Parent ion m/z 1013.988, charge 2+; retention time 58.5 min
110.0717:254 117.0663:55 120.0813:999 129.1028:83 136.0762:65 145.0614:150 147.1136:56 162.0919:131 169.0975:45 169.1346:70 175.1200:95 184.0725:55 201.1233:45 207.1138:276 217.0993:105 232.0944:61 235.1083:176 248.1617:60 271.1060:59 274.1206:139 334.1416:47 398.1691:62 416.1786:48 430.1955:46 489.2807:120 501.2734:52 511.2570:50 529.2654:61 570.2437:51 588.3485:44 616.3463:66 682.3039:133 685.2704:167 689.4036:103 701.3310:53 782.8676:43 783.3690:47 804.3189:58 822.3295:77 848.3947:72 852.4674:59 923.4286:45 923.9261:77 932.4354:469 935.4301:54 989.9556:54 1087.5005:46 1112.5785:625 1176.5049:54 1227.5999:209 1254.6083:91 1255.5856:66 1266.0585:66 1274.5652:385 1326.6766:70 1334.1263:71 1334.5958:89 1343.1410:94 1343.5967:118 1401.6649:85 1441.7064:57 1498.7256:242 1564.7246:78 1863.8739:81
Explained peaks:
175.1200,y1 +R
489.2807,y4 +SLN
588.3485,y5 +V
689.4036,y6 +T
852.4674,y7 +Y
1112.5785,y9 +PY
1227.5999,y10 +D
1326.6766,y11 +V
1441.7064,y12 +D
1498.7256,y13 +G
430.1955,b5
529.2654,b6 +V
511.2570,b6-18
145.0614,a2
501.2734,a6
136.0762,immonium Y
Sequence: GDLSGVGDVDPYYTVSLNR
Est. probability: 0.99
Monoisotopic mass: 2025.9643 Da
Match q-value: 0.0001
Species: Saccharomyces cerevisiae
Order not shown by the fragments: G1-G5, P11-Y12, S16-N18

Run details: The sample under study is from Saccharomyces cerevisiae. Recorded for this sample: material: mitochondria; method: Orbitrap Exploris 480, DDA positive mode. Peptides were generated by digestion with trypsin.